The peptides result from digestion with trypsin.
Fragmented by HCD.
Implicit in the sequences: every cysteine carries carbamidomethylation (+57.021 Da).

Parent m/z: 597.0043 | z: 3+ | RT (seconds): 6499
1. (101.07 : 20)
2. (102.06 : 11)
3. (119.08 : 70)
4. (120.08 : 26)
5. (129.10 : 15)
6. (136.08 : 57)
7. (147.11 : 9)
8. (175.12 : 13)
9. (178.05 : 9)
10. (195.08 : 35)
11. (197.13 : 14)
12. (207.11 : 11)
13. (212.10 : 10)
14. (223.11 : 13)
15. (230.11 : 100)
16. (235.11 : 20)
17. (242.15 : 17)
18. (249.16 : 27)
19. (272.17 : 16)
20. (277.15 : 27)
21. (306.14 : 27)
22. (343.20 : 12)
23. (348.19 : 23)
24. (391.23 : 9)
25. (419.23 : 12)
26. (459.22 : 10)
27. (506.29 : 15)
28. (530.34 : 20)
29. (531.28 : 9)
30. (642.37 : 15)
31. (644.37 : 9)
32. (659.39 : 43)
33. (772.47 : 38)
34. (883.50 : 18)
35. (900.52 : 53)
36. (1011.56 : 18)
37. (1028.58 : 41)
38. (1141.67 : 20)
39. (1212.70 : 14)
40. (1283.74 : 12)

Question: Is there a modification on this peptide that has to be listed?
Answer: The answer is no.

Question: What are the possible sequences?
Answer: TQLYAALQQIENLRK (high)

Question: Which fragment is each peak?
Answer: 101.07 (Q immonium) | 102.06 (E immonium) | 129.10 (y1-H2O) | 136.08 (Y immonium) | 147.11 (y1) | 207.11 (internal YA-CO) | 212.10 (b2-H2O) | 230.11 (b2) | 235.11 (internal YA) | 242.15 (internal QL) | 249.16 (internal LY-CO) | 277.15 (internal LY) | 306.14 (internal YAA) | 343.20 (b3) | 348.19 (internal LYA) | 419.23 (internal LYAA) | 506.29 (y8-NH3++) | 530.34 (y4) | 642.37 (y11++) | 659.39 (y5) | 772.47 (y6) | 883.50 (y7-NH3) | 900.52 (y7) | 1011.56 (y8-NH3) | 1028.58 (y8) | 1141.67 (y9) | 1212.70 (y10) | 1283.74 (y11)

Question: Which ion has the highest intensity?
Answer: Peak m/z 230.11 -> b2: the first 2 residues (TQ), charge 1+.

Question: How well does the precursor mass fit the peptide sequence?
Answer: +0.9 ppm, based on a calculated m/z of 597.0037.

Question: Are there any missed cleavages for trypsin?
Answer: Count: 1. Location: after R14.